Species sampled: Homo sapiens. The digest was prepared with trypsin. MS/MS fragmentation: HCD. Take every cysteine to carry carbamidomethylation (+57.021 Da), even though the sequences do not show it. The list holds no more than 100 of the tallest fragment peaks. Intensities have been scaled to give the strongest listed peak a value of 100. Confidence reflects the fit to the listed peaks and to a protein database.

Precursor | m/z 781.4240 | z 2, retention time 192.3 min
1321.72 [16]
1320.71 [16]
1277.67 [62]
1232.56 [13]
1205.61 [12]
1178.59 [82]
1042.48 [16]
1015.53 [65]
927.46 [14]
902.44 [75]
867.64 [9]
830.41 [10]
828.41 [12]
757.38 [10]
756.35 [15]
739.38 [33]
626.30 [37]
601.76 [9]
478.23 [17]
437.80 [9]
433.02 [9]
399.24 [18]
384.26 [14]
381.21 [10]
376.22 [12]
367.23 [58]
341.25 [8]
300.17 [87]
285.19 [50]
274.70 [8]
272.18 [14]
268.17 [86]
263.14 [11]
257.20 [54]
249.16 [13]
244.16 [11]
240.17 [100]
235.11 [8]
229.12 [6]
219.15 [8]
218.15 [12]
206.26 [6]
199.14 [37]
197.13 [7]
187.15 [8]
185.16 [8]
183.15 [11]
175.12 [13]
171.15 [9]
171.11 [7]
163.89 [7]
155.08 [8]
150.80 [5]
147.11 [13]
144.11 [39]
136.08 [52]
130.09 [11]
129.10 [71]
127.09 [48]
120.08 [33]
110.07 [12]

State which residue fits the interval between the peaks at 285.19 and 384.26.
For a gap of 99.07, the match is valine (V), with residue mass 99.07.

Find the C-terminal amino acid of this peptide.
Residue: lysine (K).

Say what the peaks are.
147.11,y1
218.15,y2
381.21,y3
626.30,y5
739.38,y6
902.44,y7
1015.53,y8
1178.59,y9
1277.67,y10
285.19,b2
384.26,b3
129.10,y1-H2O
130.09,y1-NH3
478.23,y4-NH3
268.17,b2-NH3
367.23,b3-NH3
144.11,a1
257.20,a2
235.11,int YA
263.14,int VY
376.22,int LVY
136.08,imm Y

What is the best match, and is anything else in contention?
1) [+43.0058]-KLVYLYLMNYAK (0.98)

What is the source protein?
AP-1 complex subunit beta-1 (AP1B1, Q10567), residues 67 to 78 (other genes whose proteins hold it: 1).

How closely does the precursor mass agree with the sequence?
Against the calculated m/z of 781.4260, the error is -2.5 ppm.